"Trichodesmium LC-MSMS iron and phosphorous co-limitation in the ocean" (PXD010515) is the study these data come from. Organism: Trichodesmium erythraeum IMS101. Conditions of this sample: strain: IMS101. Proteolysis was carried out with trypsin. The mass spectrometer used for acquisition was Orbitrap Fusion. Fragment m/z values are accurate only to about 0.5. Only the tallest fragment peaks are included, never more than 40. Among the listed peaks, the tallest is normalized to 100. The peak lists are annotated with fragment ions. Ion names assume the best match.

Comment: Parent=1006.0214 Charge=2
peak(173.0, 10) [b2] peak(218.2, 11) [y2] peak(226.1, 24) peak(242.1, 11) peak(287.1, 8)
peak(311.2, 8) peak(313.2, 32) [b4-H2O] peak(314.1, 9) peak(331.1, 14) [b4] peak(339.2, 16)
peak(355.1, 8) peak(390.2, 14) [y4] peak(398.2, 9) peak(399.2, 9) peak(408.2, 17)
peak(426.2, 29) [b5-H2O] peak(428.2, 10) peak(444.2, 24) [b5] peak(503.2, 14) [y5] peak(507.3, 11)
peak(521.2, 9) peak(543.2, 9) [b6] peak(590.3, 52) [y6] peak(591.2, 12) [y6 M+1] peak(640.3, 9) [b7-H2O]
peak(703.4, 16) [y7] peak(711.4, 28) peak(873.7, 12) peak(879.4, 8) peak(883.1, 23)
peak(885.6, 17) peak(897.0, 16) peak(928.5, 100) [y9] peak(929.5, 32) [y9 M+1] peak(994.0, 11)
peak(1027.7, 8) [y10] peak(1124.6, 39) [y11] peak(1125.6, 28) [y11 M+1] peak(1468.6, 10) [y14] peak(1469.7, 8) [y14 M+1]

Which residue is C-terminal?
K (lysine).

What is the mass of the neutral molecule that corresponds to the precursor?
Computed: 2010.028 Da. Method: (m/z − 1.00728) × 2.

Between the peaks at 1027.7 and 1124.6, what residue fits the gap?
With a residue mass of 97.1, proline (P) matches the gap of 96.9.

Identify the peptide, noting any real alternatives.
ATGTIVDNDPVPQISIGDAK
Certainty: 99%

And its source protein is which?
Na-Ca exchanger/integrin-beta4 (Tery_1772, Q114P2), residues 646 to 665; number of other genes with the same peptide: 4.

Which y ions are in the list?
y2, y4, y5, y6, y7, y9, y10, y11 and y14.